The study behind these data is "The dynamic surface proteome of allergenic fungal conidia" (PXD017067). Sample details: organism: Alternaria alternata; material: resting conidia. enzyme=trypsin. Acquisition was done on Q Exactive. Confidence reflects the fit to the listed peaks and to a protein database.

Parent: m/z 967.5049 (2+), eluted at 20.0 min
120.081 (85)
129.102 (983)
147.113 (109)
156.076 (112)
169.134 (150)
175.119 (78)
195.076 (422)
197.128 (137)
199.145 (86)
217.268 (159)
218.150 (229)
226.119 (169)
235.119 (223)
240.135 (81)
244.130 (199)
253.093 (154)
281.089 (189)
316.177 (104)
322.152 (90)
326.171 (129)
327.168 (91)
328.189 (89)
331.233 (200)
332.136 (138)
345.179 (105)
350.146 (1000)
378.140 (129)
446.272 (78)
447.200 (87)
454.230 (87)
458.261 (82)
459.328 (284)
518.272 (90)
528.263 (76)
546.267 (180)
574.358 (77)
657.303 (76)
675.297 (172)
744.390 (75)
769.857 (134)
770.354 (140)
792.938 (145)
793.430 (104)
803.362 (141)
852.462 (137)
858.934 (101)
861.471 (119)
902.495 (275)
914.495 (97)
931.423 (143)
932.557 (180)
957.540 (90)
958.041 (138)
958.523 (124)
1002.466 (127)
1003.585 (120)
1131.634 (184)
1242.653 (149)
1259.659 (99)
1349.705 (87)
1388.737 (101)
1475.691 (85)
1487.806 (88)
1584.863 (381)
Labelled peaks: 147.113 (y1) | 218.150 (y2) | 331.233 (y3) | 459.328 (y4) | 574.358 (y5) | 932.557 (y9) | 1003.585 (y10) | 1131.634 (y12) | 1388.737 (y14) | 1487.806 (y15) | 1584.863 (y16) | 792.938 (y16++) | 861.471 (y17++) | 350.146 (b3) | 447.200 (b4) | 546.267 (b5) | 803.362 (b7) | 931.423 (b9) | 1002.466 (b10) | 1475.691 (b15) | 858.934 (b17++) | 129.102 (y1-H2O) | 458.261 (y9-NH3++) | 1242.653 (y13-NH3) | 852.462 (y17-H2O++) | 195.076 (b2-H2O) | 332.136 (b3-H2O) | 528.263 (b5-H2O) | 657.303 (b6-H2O) | 322.152 (a3) | 518.272 (a5) | 169.134 (int PV-CO) | 197.128 (int PV) | 235.119 (int HP) | 244.130 (int DK) | 253.093 (int DH) | 326.171 (int PVE) | 327.168 (int TDK-H2O) | 345.179 (int TDK) | 454.230 (int PVEQ)
Matches: {"PDHPVEQGAAGSLTDKIAK": "confident"}
Modified residues: none | Explained intensity: 72% | Cleavages seen: 12 of 18 | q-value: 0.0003 | Stretches of unproven order: P1-D2, E6-Q7, G8-A9, G11-T14